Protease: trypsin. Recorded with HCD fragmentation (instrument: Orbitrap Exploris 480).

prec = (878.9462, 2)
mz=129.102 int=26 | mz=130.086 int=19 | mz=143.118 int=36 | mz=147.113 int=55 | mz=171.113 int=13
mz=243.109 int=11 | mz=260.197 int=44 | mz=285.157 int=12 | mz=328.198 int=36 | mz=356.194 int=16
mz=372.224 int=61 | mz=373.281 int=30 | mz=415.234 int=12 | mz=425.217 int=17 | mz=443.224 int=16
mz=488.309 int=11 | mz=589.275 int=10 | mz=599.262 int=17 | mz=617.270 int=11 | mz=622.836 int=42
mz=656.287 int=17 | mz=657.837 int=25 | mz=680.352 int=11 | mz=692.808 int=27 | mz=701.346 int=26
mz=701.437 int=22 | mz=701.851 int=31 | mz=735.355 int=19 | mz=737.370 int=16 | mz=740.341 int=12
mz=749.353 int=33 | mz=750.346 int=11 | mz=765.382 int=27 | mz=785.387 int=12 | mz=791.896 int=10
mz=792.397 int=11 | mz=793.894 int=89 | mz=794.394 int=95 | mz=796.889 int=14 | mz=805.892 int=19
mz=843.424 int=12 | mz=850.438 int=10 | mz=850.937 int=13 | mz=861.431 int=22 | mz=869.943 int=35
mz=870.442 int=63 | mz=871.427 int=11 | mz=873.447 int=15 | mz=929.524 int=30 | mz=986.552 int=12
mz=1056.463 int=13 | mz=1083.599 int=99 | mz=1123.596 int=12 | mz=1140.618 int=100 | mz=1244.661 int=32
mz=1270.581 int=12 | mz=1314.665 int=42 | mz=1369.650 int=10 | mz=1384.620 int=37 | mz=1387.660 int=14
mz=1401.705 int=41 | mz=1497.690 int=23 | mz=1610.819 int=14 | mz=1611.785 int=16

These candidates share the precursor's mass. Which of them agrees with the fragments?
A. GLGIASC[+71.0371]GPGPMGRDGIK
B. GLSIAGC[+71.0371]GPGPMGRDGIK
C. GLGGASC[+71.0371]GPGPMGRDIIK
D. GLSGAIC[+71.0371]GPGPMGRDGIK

The answer is GLGGASC[+71.0371]GPGPMGRDIIK, option C. Matched b and y ions stand at 10 for A, 9 for B, 27 for C and 9 for D.

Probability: 90%
Interpreted peaks:
- 1140.618: y11
- 1083.599: y10
- 794.394: y16^2+ 13C
- 793.894: y16^2+
- 870.442: precursor-NH3^2+
- 147.113: y1
- 260.197: y2
- 1314.665: y12
- 1401.705: y13
- 1384.620: b15
- 143.118: a2
- 328.198: a5
- 869.943: precursor-H2O^2+
- 749.353: b16^2+
- 701.851: y13^2+ 13C
- 929.524: y8
- 373.281: y3
- 765.382: y15^2+
- 692.808: b15^2+
- 129.102: y1-H2O
- 701.346: y13^2+
- 657.837: y12^2+
- 1497.690: b16
- 701.437: y6
- 805.892: b17^2+
- 130.086: y1-NH3
- 599.262: b7-H2O
- 656.287: b8-H2O
- 425.217: b6-H2O
- 443.224: b6
- 356.194: b5
- 796.889: b17-H2O^2+
- 171.113: b2
- 850.937: y17^2+ 13C
- 1056.463: b12
- 1123.596: y11-NH3
- 986.552: y9
- 785.387: y16-NH3^2+
- 740.341: b16-H2O^2+
- 285.157: b4
- 617.270: b7
- 488.309: y4
- 589.275: a7
- 850.438: y17^2+